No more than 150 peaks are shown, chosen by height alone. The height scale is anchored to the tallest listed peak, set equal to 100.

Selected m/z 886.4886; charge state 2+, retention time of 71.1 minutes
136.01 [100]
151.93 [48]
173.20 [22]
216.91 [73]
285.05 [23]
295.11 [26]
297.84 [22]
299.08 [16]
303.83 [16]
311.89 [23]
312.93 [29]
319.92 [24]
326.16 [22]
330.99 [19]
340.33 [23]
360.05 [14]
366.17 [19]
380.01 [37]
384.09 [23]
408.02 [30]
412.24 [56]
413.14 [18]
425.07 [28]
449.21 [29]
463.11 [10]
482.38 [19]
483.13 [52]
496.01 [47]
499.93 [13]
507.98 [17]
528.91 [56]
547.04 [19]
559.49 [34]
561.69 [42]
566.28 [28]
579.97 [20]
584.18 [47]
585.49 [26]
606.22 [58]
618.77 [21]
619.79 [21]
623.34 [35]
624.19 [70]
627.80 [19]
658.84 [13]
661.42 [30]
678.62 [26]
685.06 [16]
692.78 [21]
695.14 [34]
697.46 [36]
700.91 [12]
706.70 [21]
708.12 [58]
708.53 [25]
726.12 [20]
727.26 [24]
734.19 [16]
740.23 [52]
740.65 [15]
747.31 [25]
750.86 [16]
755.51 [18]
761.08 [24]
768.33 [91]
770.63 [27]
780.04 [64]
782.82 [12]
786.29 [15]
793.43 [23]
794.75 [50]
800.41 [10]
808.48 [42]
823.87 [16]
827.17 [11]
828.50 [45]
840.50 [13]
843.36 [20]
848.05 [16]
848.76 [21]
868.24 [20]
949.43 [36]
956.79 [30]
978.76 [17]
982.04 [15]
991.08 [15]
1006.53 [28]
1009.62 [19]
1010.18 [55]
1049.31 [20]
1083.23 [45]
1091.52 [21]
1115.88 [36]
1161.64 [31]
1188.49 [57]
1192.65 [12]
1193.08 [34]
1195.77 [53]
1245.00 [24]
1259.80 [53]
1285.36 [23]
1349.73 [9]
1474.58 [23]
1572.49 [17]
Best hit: TVPGASAPAAAPVPAPAAGKA [90%]
Modified residues: none | Molecular formula: C79H130N22O24 | Calculated mass: 1770.9628 Da | Mass error: -0.1 ppm | Share of listed intensity explained: 12% | Cleavages seen: 6 of 20 | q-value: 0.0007 | Species: Cupriavidus necator | Observed mass: 1770.963 Da | Order not fixed by the main ion series: T1-P3, G4-S6, A11-P14, A15-A21
Fragment matches: a2 at 173.20 | b3 at 297.84 | b5-H2O at 408.02 | b7-H2O at 566.28 | b7 at 584.18 | y7 at 585.49 | b9-H2O at 734.19 | y11 at 949.43 | y13 at 1091.52 | y14 at 1188.49 | y15 at 1259.80 | y18 at 1474.58

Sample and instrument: The biological material was derived from Cupriavidus necator H16. Digest: trypsin. Data were collected on Orbitrap Fusion Lumos. Low-resolution MS/MS; allow 0.5 m/z on fragment masses.